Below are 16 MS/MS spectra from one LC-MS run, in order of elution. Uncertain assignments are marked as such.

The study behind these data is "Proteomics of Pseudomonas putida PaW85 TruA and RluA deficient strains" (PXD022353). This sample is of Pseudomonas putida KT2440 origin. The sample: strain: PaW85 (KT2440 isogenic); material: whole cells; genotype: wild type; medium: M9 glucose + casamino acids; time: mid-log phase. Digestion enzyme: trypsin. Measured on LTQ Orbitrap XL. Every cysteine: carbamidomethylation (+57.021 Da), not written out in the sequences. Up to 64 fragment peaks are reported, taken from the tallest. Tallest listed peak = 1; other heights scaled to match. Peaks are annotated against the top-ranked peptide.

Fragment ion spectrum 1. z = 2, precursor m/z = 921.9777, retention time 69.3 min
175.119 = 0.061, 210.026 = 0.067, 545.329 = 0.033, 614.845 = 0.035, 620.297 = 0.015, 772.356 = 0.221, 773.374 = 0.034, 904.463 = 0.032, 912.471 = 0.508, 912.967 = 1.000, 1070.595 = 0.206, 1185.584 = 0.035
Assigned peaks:
* 175.119 = y(1)
* 1070.595 = y(12)
* 772.356 = b(7)
* 1185.584 = b(12)
* 912.471 = precursor-H2O²⁺
* 912.967 = precursor-NH3²⁺
Best match: QRVESGDLGTAAPAAGSVR with an M+1 precursor
ID confidence: tentative

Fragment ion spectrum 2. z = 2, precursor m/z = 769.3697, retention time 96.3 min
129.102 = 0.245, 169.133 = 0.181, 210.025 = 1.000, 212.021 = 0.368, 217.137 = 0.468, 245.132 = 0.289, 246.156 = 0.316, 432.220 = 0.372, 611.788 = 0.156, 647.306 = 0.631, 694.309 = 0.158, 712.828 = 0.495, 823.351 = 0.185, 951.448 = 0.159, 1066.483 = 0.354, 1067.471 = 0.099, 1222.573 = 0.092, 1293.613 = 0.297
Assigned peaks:
* 246.156 = y(2)
* 432.220 = y(4)
* 694.309 = y(6)
* 823.351 = y(7)
* 951.448 = y(8)
* 1066.483 = y(9)
* 1222.573 = y(11)
* 611.788 = y(11)²⁺
* 1293.613 = y(12)
* 647.306 = y(12)²⁺
* 712.828 = y(13)²⁺
* 245.132 = b(2)
* 217.137 = a(2)
Best match: IMAGVDKEFDGEAR
ID confidence: firm

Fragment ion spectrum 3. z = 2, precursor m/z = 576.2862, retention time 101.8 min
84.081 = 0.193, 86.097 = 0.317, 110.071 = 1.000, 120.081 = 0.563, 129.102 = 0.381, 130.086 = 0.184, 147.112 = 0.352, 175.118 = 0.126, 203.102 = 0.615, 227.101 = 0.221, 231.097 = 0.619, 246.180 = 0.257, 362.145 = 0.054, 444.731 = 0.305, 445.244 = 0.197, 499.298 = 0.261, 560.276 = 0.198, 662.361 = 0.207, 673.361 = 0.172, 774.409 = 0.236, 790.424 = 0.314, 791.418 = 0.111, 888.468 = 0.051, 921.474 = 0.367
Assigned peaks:
* 175.118 = y(1)
* 445.244 = y(4)
* 560.276 = y(5)
* 673.361 = y(6)
* 774.409 = y(7)
* 921.474 = y(8)
* 231.097 = b(2)
* 203.102 = a(2)
* 86.097 = imm. L/I
* 120.081 = imm. F
Best match: TEFTLN[+0.9840]AQAR
ID confidence: good

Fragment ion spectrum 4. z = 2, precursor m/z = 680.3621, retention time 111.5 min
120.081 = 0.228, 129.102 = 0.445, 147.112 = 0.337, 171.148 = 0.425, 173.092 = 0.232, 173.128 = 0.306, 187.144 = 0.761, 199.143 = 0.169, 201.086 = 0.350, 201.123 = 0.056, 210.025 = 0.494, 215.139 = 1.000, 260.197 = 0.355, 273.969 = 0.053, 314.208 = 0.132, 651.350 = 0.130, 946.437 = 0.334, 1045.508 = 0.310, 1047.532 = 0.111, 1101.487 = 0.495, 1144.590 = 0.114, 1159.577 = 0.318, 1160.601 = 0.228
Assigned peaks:
* 147.112 = y(1)
* 946.437 = y(9)
* 1045.508 = y(10)
* 1144.590 = y(11)
* 215.139 = b(2)
* 314.208 = b(3)
* 129.102 = y(1)-H2O
* 187.144 = a(2)
* 171.148 = internal-VV-CO
* 199.143 = internal-VV
Best match: TLVVDADVVQGDK with an M+1 precursor
ID confidence: good

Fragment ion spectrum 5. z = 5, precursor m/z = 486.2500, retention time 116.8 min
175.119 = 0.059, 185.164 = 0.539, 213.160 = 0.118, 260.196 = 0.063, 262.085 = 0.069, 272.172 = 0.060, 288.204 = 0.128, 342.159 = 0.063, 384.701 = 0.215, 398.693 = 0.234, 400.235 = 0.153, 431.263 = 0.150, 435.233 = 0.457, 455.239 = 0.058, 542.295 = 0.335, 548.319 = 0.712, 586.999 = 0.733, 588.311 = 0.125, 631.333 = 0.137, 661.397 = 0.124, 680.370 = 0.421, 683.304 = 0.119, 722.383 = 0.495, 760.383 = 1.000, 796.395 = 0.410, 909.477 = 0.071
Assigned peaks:
* 260.196 = y(2)
* 431.263 = y(4)
* 722.383 = y(6)
* 262.085 = b(2)
* 542.295 = y(5)-NH3
Best match: TCAASDRTGHALLHTLYQGNLK
ID confidence: speculative
Other candidates: VVSYAMAGGSGSAALDRATLEMIR with an M+1 precursor (speculative)
Another sequence also explains some of the peaks.

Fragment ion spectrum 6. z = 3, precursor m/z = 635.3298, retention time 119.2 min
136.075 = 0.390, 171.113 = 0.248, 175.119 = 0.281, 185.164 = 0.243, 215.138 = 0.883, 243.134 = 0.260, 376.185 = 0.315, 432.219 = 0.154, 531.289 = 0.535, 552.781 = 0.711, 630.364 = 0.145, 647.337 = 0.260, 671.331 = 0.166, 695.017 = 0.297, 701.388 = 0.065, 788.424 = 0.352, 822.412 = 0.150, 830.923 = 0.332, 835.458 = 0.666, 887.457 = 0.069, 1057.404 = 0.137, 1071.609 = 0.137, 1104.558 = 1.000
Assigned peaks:
* 175.119 = y(1)
* 376.185 = y(5)²⁺
* 1104.558 = y(8)
* 552.781 = y(8)²⁺
* 830.923 = y(13)²⁺
* 243.134 = b(2)
* 822.412 = y(13)-NH3²⁺
* 215.138 = a(2)
* 136.075 = imm. Y
Best match: LENDTLLPQKYHFER with an M+1 precursor
ID confidence: fair

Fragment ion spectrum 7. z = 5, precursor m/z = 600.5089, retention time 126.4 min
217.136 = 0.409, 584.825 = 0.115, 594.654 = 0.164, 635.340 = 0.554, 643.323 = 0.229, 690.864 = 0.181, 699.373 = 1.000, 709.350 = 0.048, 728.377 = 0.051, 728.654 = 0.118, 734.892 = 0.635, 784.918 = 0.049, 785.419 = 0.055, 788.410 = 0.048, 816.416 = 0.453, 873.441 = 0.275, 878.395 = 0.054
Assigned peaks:
* 584.825 = y(9)²⁺
* 635.340 = y(10)²⁺
* 699.373 = y(11)²⁺
* 734.892 = y(12)²⁺
* 816.416 = y(13)²⁺
* 873.441 = y(14)²⁺
* 690.864 = y(11)-NH3²⁺
* 217.136 = a(2)
Best match: LMQETQHSALLNYAQTYQHRPLAQR with an M+1 precursor
ID confidence: good

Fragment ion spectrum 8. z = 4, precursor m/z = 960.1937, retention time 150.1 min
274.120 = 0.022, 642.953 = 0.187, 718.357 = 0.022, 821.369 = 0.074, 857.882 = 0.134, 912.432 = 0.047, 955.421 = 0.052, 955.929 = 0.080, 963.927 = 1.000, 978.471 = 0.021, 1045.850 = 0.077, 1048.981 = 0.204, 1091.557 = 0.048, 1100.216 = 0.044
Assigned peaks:
* 718.357 = y(7)
* 912.432 = y(9)
* 857.882 = y(17)²⁺
* 963.927 = y(19)²⁺
* 642.953 = y(19)³⁺
* 1048.981 = y(21)²⁺
* 274.120 = b(2)
* 978.471 = b(9)
* 1091.557 = b(10)
* 821.369 = b(16)²⁺
* 955.421 = y(19)-NH3²⁺
* 955.929 = y(19)-NH3²⁺ isotope
Best match: LCATQPHGLISGSGM[+15.9949]DVGLPDGQMGNSEVGHMNLGAGR with an M+1 precursor
ID confidence: tentative

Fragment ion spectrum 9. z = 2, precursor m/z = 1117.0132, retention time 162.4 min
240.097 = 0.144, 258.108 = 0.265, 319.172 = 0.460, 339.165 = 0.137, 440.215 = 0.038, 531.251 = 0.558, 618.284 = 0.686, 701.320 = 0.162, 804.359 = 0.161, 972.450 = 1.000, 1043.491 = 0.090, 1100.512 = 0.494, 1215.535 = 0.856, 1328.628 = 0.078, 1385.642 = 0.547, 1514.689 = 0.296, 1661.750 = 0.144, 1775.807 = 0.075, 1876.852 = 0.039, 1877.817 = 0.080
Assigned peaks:
* 319.172 = y(3)
* 531.251 = y(5)
* 618.284 = y(6)
* 804.359 = y(7)
* 972.450 = y(9)
* 1043.491 = y(10)
* 1100.512 = y(11)
* 1215.535 = y(12)
* 1328.628 = y(13)
* 1385.642 = y(14)
* 1514.689 = y(15)
* 1661.750 = y(16)
* 1775.807 = y(17)
* 1876.852 = y(18)
* 258.108 = b(2)
* 240.097 = b(2)-H2O
* 339.165 = b(3)-H2O
* 440.215 = b(4)-H2O
* 701.320 = b(6)-H2O
Best match: EQVTNFEGLN[+0.9840]GAPAWSPDGSR
ID confidence: firm

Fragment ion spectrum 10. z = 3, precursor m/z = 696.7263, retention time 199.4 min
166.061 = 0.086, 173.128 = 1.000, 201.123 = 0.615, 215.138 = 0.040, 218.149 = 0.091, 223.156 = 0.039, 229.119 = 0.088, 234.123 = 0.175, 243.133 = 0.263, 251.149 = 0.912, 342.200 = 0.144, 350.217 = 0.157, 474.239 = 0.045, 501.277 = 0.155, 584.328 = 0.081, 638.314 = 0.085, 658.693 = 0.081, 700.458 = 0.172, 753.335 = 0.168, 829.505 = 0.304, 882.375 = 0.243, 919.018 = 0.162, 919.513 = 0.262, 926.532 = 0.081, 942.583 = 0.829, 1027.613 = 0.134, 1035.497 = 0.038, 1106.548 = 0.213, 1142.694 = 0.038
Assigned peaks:
* 218.149 = y(2)
* 1027.613 = y(10)
* 919.018 = y(17)²⁺
* 658.693 = y(18)³⁺
* 251.149 = b(2)
* 350.217 = b(3)
* 474.239 = b(8)²⁺
* 201.123 = y(2)-NH3
* 223.156 = a(2)
* 342.200 = internal-DLL
* 919.513 = y(17)²⁺ isotope
Best match: LHVEAPYHLNLALGDLLAK with an M+1 precursor
ID confidence: good

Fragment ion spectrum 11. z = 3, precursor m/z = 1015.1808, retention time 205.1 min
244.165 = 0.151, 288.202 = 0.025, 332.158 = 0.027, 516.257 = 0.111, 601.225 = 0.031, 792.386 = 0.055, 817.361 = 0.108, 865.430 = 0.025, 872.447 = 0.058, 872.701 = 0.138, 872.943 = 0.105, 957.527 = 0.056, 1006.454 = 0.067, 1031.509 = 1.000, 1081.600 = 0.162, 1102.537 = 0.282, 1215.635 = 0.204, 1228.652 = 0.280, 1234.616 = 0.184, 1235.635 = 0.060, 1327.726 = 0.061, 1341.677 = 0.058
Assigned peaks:
* 1031.509 = y(10)
* 516.257 = y(10)²⁺
* 1102.537 = y(11)
* 1215.635 = y(12)
* 1234.616 = b(11)
* 332.158 = internal-PAY
Best match: EISLPNMQHAIPAYYVIAPAEASSNLSR with an M+1 precursor
ID confidence: tentative

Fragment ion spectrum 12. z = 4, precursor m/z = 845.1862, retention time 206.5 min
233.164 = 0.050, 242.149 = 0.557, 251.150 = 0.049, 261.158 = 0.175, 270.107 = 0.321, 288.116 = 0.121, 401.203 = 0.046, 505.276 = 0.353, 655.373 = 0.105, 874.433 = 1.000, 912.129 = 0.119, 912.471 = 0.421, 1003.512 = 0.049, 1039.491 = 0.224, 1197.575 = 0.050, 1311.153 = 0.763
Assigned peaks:
* 655.373 = y(6)
* 1311.153 = y(22)²⁺
* 874.433 = y(22)³⁺
* 912.129 = y(23)³⁺
* 242.149 = b(3)
* 270.107 = internal-DTA-H2O
* 288.116 = internal-DTA
* 401.203 = internal-AIDT
* 912.471 = y(23)³⁺ isotope
Best match: GLAIDTALPSGEEFPRFTEFWVEKPKPADK with an M+2 precursor
ID confidence: tentative

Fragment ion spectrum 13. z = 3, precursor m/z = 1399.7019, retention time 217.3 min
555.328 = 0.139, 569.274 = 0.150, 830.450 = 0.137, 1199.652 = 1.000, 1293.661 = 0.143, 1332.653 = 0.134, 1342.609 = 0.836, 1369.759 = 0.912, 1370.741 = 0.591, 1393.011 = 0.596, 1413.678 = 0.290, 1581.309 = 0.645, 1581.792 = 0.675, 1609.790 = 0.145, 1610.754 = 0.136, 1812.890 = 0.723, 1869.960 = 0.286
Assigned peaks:
* 555.328 = y(5)
* 830.450 = y(7)
* 1199.652 = y(11)
* 1369.759 = y(13)
* 1869.960 = y(18)
* 1293.661 = y(24)²⁺
* 1581.309 = y(29)²⁺
* 1812.890 = y(34)²⁺
* 1609.790 = b(16)
* 1413.678 = b(27)²⁺
* 1393.011 = precursor-H2O³⁺
Best match: TVAGEIGSSTMPHKVNPIDFEN[+0.9840]SEGNLGIANALFQHLASK with an M+2 precursor
ID confidence: tentative
Other candidates: TVAGEIGSSTMPHKVNPIDFENSEGN[+0.9840]LGIANALFQHLASK with an M+2 precursor (speculative)

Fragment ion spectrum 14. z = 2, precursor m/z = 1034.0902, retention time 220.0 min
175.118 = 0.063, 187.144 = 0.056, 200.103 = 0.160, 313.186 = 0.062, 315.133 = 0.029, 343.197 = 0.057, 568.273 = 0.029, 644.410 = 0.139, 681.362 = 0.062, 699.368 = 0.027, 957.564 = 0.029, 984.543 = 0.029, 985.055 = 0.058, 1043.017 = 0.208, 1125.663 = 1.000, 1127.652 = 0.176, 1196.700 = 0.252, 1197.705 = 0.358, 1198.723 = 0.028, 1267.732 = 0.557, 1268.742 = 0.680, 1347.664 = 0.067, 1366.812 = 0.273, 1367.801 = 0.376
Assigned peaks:
* 175.118 = y(1)
* 644.410 = y(6)
* 1125.663 = y(11)
* 1196.700 = y(12)
* 1267.732 = y(13)
* 1366.812 = y(14)
* 343.197 = b(3)
* 699.368 = b(7)
* 568.273 = b(6)-H2O
* 681.362 = b(7)-H2O
* 187.144 = a(2)
* 200.103 = internal-QA
* 313.186 = internal-IQA
* 315.133 = internal-QAD
* 1197.705 = y(12) isotope
* 1268.742 = y(13) isotope
Best match: TIQADGLVAAPGLVDLGVSLR with an M+2 precursor
ID confidence: fair
Other candidates: TLQADGLVAAPGLVDLGVSLR with an M+2 precursor (speculative)
The sequence fits with Ile and with Leu.

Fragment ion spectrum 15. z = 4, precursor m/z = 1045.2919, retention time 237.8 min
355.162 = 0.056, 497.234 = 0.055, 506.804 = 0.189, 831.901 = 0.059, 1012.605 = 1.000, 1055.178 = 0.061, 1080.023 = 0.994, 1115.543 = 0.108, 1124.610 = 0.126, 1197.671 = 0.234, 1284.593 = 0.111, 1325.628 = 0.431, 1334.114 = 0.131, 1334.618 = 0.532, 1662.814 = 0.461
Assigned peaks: no assignments
Best match: LQPGMPAEVLINAGDRTMLQYLLKPARNM[+15.9949]FAESLIEE with an M+3 precursor
ID confidence: speculative
Other candidates: LQPGMPAEVLINAGDRTM[+15.9949]LQYLLKPARNMFAESLIEE with an M+3 precursor (speculative); LQPGM[+15.9949]PAEVLINAGDRTMLQYLLKPARNMFAESLIEE with an M+3 precursor (speculative); KLSADDM[+15.9949]QGACFTISSLGHIGGTGFTPIVNAPEVAILGVSK with an M+3 precursor (speculative)

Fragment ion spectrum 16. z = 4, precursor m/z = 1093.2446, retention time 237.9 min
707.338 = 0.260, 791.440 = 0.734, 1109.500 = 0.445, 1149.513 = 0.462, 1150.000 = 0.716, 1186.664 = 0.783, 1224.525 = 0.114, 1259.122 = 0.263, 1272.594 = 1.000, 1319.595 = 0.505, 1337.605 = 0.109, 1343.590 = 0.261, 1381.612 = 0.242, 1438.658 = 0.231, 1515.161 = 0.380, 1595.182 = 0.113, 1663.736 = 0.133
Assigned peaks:
* 707.338 = y(6)
* 1109.500 = y(9)
* 1224.525 = y(10)
* 1337.605 = y(11)
* 1438.658 = y(12)
* 1149.513 = y(18)²⁺
* 1515.161 = y(24)²⁺
* 1319.595 = y(33)³⁺
Best match: AGVNAGSMIMIHGTPINDEYPEWYFHTLDWTDGCIAMR with an M+1 precursor
ID confidence: tentative
Other candidates: AGVN[+0.9840]AGSMIMIHGTPINDEYPEWYFHTLDWTDGCIAMR (speculative)
The 1 Da shift has two readings: isotope or deamidation.